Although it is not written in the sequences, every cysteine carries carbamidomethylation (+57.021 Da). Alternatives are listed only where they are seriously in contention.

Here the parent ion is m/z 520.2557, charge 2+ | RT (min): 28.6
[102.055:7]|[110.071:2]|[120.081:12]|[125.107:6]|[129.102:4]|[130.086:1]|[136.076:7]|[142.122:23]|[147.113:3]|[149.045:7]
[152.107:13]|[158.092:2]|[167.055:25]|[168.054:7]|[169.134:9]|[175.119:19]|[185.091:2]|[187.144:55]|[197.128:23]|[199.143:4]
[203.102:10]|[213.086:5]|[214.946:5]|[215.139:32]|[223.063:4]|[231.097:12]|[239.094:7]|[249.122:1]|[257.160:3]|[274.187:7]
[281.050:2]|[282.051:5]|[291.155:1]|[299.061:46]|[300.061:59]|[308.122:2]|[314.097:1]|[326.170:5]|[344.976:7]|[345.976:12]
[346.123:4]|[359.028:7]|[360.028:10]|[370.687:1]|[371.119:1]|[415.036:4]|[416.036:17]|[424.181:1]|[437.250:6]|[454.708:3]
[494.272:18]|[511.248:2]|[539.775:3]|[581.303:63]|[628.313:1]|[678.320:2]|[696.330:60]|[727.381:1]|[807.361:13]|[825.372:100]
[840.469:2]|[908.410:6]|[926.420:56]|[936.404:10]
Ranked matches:
#1 LTEDSGYVR (0.99)
Mods: none
Chemical formula: C44H70N12O17
Explained intensity: 61%
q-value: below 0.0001
Source protein: A-kinase anchor protein 5 (Akap5, D3YVF0)
Organism: Mus musculus
Observed mass: 1038.497 Da
Residues whose order the peaks leave open: none
Ion assignments: 102.055 -> immonium E | 136.076 -> immonium Y | 158.092 -> y1-NH3 | 175.119 -> y1 | 187.144 -> a2 | 197.128 -> b2-H2O | 203.102 -> internal-TE-CO | 213.086 -> internal-TE-H2O | 215.139 -> b2 | 231.097 -> internal-TE | 257.160 -> y2-NH3 | 274.187 -> y2 | 291.155 -> y5^2 | 308.122 -> internal-SGY | 326.170 -> b3-H2O | 346.123 -> internal-TED | 437.250 -> y3 | 454.708 -> y8-H2O^2 | 494.272 -> y4 | 511.248 -> prec-H2O^2 | 581.303 -> y5 | 678.320 -> y6-H2O | 696.330 -> y6 | 807.361 -> y7-H2O | 825.372 -> y7 | 908.410 -> y8-H2O | 926.420 -> y8

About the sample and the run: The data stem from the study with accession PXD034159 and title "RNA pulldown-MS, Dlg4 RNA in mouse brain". Material from Mus musculus was analysed. The digestion used trypsin. These spectra were measured on Q Exactive HF.